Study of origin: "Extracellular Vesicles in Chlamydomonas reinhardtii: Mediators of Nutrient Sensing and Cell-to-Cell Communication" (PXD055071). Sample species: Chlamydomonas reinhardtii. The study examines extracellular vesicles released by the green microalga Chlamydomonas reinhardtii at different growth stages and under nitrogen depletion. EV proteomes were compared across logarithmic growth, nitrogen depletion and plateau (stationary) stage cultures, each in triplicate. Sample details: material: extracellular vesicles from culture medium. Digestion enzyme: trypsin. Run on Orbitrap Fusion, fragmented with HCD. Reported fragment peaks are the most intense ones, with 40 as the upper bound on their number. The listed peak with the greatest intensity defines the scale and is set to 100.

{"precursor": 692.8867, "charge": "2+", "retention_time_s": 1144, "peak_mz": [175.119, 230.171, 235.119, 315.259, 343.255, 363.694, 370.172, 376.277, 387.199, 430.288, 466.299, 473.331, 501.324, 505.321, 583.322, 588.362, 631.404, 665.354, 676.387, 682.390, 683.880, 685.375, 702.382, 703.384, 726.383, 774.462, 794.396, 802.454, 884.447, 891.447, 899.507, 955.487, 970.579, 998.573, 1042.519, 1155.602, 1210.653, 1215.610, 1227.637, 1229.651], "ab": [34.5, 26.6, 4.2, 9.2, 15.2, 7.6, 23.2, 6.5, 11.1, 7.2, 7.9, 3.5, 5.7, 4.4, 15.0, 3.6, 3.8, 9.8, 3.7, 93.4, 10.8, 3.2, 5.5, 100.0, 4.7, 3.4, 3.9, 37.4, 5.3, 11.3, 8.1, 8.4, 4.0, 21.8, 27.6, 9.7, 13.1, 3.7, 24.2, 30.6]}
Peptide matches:
* [TMT6plex]-LSASDVPVPDR	secure, 99%
Modifications: a TMT 6/10/11-plex tag on the N-terminus; Chemical formula: C57[13C]4H102N15[15N]O20; Share of listed intensity explained: 78%; Bonds covered: 9 of 10; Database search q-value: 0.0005; Species: Chlamydomonas reinhardtii; Precursor neutral mass: 1383.759 Da; Order not fixed by the main ion series: P9-D10
Interpreted peaks: 175.119 is y1 | 230.171 is tag ion | 315.259 is a1 | 343.255 is b1 | 370.172 is y3-17 | 387.199 is y3 | 430.288 is b2 | 473.331 is a3 | 501.324 is b3 | 583.322 is y5 | 588.362 is b4 | 682.390 is y6 | 683.880 is prec-18^2 | 685.375 is b5-18 | 703.384 is b5 | 774.462 is a6 | 802.454 is b6 | 884.447 is y8 | 899.507 is b7 | 955.487 is y9 | 970.579 is a8 | 998.573 is b8 | 1042.519 is y10 | 1210.653 is b10